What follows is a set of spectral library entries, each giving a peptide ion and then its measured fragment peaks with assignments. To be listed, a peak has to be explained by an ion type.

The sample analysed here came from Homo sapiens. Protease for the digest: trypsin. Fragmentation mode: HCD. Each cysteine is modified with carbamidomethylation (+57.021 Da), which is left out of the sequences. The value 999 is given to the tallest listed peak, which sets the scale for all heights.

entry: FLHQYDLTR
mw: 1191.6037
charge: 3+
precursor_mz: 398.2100
mzs: [110.073, 120.083, 136.078, 158.095, 175.121, 223.158, 233.168, 251.153, 259.143, 266.128, 276.170, 279.102, 371.244, 379.214, 389.205, 389.255, 402.691, 407.162, 457.733, 466.739, 486.273, 504.284, 509.260, 514.276, 514.770, 523.283, 526.284, 544.222, 649.338, 667.350, 689.349, 777.400, 778.386, 787.355, 795.410, 804.377]
intensities: [243, 999, 238, 32, 182, 63, 104, 318, 58, 126, 330, 17, 24, 78, 59, 497, 39, 19, 31, 267, 34, 365, 26, 69, 84, 95, 77, 78, 24, 188, 24, 70, 111, 18, 351, 51]
annotation: ["Imm-H", "Imm-F", "Imm-Y", "y1-17", "y1", "internal-LH-28", "a2", "internal-LH", "y2-17", "internal-HQ", "y2", "internal-YD", "y3-18", "internal-LHQ", "y6-18^2+", "y3", "b6^2+", "internal-QYD", "y7-18^2+", "y7^2+", "y4-18", "y4", "b4-17", "y8-18^2+", "y8-17^2+", "y8^2+", "b4", "internal-HQYD", "y5-18", "y5", "b5", "y6-18", "y6-17", "b6-17", "y6", "b6"]
Estimated confidence: 99%